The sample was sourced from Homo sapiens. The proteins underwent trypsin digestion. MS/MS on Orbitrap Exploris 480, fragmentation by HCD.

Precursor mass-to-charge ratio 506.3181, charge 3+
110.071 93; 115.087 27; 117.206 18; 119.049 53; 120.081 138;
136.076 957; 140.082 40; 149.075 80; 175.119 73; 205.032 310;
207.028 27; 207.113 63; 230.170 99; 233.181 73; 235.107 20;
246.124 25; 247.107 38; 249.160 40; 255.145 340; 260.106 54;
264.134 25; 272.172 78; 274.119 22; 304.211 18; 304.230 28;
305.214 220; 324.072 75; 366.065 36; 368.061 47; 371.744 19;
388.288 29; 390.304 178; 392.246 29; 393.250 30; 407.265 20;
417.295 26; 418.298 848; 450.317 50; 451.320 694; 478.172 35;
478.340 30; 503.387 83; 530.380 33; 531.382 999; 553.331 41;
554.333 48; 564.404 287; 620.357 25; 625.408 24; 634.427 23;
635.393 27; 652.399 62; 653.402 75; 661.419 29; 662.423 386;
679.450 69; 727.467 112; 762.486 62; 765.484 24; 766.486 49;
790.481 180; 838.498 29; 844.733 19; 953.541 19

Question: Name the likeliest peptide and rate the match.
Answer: [TMTpro]-LIMQYLK[TMTpro], probability 0.99

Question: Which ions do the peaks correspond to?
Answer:
* 136.076 = imm(Y)
* 260.106 = int. MQ
* 305.214 = tag ion
* 390.304 = a1
* 418.298 = b1
* 451.320 = y1
* 503.387 = a2
* 531.382 = b2
* 564.404 = y2
* 634.427 = a3
* 662.423 = b3
* 727.467 = y3
* 762.486 = a4
* 790.481 = b4
* 838.498 = y4-17
* 953.541 = b5

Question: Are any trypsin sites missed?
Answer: Zero missed sites.

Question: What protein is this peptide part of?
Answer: WD40 repeat-containing protein SMU1 (SMU1, Q2TAY7), residues 13 to 19.